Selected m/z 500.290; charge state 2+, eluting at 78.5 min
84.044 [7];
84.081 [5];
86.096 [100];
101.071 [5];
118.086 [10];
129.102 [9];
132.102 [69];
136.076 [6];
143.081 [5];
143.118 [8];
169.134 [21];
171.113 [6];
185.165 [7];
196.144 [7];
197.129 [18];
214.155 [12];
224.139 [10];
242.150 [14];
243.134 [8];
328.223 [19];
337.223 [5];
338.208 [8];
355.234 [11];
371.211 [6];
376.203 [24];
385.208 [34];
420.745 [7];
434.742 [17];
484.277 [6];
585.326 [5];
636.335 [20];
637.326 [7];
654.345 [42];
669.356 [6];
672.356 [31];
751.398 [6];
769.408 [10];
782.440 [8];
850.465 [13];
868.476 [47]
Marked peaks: 84.044 [imm. E-H2O] | 86.096 [imm. L/I] | 101.071 [a1] | 132.102 [y1] | 169.134 [internal PV-CO] | 197.129 [internal PV] | 214.155 [a2] | 224.139 [b2-H2O] | 242.150 [b2] | 243.134 [internal IE] | 328.223 [y3] | 337.223 [b3-H2O] | 338.208 [b3-NH3] | 355.234 [b3] | 385.208 [internal TSPV] | 484.277 [b4] | 585.326 [b5] | 654.345 [b6-H2O] | 672.356 [b6] | 751.398 [b7-H2O] | 769.408 [b7] | 850.465 [b8-H2O] | 868.476 [b8]
Best candidate: QLIETSPVL
Chance of being right: 99%
Chemical formula: C45H78N10O15; Matched intensity: 76%; Cleavages seen: 7 of 8; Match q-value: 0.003; From protein: Ribonuclease 3 (DROSHA, Q9NRR4); Organism: Homo sapiens; Measured neutral mass: 998.565 Da

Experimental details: Species sampled: Homo sapiens. Sample details: run type: fraction series; strain: SK-N-MC expressing HLA-A*02:01; material: cells; health: Ewing sarcoma; treatment: interferon gamma; dose: 100 IU/mL; time: 24 h; extract: HLA class I peptides (bb7.2 immunoprecipitation); fraction: 1. Data were acquired on peptides that had not been treated with a protease. Peptides were fragmented with HCD and the spectra were recorded on Orbitrap Fusion.